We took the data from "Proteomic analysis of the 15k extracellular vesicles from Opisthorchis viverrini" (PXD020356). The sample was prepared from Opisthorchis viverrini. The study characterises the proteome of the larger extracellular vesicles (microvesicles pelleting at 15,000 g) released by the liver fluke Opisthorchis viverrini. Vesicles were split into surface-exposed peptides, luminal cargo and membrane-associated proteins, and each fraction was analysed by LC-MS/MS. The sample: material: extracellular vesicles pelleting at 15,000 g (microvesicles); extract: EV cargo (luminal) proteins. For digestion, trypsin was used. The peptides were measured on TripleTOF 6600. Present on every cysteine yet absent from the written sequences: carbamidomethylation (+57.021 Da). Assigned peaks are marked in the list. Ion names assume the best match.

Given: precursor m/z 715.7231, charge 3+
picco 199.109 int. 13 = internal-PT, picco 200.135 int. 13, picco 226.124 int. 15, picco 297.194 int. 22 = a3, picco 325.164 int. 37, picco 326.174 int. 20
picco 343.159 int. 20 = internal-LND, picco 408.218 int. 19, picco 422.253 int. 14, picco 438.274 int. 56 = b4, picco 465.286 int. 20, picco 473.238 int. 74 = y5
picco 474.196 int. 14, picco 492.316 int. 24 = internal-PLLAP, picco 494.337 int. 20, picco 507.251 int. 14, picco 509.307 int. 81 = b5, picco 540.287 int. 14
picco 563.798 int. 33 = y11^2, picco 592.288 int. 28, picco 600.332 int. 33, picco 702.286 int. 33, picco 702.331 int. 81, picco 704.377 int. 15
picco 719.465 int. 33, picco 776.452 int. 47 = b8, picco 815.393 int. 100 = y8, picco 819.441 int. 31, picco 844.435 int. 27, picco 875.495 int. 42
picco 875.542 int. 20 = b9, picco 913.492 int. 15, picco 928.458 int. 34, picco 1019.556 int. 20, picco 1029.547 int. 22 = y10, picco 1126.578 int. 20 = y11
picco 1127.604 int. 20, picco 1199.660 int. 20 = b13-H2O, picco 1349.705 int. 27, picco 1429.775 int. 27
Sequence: NPLLAPIGVSGPTILNDGPSGR (probable, 90%)
Modified residues: none
Formula: C94H157N27O30
Theoretical neutral mass: 2144.1590 Da
Bond coverage: 8 of 21
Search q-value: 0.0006
Measured neutral mass: 2144.147 Da
Stretches of unproven order: N1-L4, P6-G8, S10-G11, T13-I14, L15-D17, G18-R22